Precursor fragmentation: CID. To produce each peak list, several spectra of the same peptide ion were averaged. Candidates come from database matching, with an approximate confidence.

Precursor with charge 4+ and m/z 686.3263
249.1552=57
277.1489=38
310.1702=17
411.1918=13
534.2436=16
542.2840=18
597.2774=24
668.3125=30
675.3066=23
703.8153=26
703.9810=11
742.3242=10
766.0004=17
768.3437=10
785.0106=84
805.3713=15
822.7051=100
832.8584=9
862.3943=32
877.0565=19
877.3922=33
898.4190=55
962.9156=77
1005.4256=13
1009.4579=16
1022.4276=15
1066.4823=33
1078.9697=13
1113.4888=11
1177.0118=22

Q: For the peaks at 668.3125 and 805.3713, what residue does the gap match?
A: It works out to 137.0588, which fits histidine (H) (residue mass 137.0589).

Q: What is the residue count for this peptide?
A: A total of 25 residues.

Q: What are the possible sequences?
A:
* IYIGADGKPYEEGPWGFGHAGTEYK | confident, 99%

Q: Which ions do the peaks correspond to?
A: 249.1552 a2 | 277.1489 b2 | 310.1702 y2 | 597.2774 y5 | 668.3125 y6 | 675.3066 y12(2+) | 703.8153 y13(2+) | 703.9810 y19(3+) | 742.3242 y20(3+) | 766.0004 y21(3+) | 768.3437 y14(2+) | 785.0106 y22(3+) | 805.3713 y7 | 822.7051 y23(3+) | 832.8584 y15(2+) | 862.3943 y8 | 877.0565 y24(3+) | 877.3922 y24(3+) 13C | 962.9156 y17(2+) | 1009.4579 y9 | 1066.4823 y10 | 1177.0118 y22(2+)

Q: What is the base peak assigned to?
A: The m/z 822.7051 peak is y23(3+), meaning the last 23 residues (IGADGKPYEEGPWGFGHAGTEYK), charge 3+.

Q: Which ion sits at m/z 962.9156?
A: At m/z 962.9156: y17(2+), corresponding to the last 17 residues (PYEEGPWGFGHAGTEYK), charge 2+.